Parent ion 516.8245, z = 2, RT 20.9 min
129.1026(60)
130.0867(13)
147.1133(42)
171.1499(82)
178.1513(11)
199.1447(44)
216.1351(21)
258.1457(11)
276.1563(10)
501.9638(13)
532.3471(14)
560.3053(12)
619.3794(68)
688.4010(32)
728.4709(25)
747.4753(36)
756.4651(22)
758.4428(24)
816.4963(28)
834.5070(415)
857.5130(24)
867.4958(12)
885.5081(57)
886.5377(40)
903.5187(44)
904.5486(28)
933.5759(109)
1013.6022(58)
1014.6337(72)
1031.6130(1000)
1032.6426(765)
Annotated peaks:
mz,ion
147.1133,y1+ +K
532.3471,y5+
619.3794,y6+ +S
747.4753,y7+ +K
834.5070,y8+ +S
933.5759,y9+ +V
199.1447,b2+ +VV
758.4428,b8+
886.5377,b9+ +K
129.1026,y1-H2O+
130.0867,y1-NH3+
816.4963,y8-H2O+
171.1499,a2+
1032.6426,precursor+
258.1457,int GSL
Peptide matches:
  VVSKSGSLKK (prob. 99%)
Elemental formula: C45H85N13O14 | Calculated mass: 1031.6339 Da | Precursor error: +0.5 ppm | Matched intensity: 55% | Bonds covered: 7 of 9 | Protein: Nucleolar and coiled-body phosphoprotein 1 (NOLC1, Q14978) | Protein positions: 576-585 | Species: Homo sapiens

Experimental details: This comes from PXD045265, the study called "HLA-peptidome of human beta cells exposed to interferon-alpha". The sample comes from Homo sapiens. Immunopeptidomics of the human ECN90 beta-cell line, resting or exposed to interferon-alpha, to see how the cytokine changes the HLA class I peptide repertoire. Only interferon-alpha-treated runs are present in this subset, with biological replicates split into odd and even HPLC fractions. Sample details: strain: ECN90 beta-cell line; material: pancreatic beta cells; treatment: interferon-alpha; fraction: even HPLC fractions pool. Undigested sample; no protease applied. The spectra were recorded on Q Exactive HF.